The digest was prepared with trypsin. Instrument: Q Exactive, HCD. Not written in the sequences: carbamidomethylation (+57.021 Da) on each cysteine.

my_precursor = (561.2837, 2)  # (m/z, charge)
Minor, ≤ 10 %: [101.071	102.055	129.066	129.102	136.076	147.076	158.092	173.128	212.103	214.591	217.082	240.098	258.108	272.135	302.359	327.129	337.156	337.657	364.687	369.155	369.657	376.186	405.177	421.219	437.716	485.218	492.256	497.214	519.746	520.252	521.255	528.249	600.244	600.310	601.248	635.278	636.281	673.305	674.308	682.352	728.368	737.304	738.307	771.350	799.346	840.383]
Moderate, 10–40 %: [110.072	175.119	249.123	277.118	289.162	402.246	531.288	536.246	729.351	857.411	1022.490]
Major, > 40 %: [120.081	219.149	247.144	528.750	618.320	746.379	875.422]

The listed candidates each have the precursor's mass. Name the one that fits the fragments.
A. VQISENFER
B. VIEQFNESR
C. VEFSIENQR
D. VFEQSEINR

D. Matched ions (b and y): 2 for A, 2 for B, 4 for C and 10 for D.

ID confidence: secure
Ions assigned: 875.422 [y7], 219.149 [a2], 120.081 [imm(F)], 618.320 [y5], 746.379 [y6], 247.144 [b2], 1022.490 [y8], 402.246 [y3], 289.162 [y2], 175.119 [y1], 531.288 [y4], 277.118 [int(FE)], 857.411 [y7-H2O], 729.351 [y6-NH3], 249.123 [int(FE-CO)], 240.098 [int(EQ-H2O)], 728.368 [y6-H2O], 376.186 [b3], 258.108 [int(EQ)], 364.687 [y6-H2O++], 405.177 [int(FEQ)], 101.071 [imm(Q)], 272.135 [y2-NH3], 102.055 [imm(E)], 600.310 [y5-H2O], 158.092 [y1-NH3], 217.082 [int(SE)]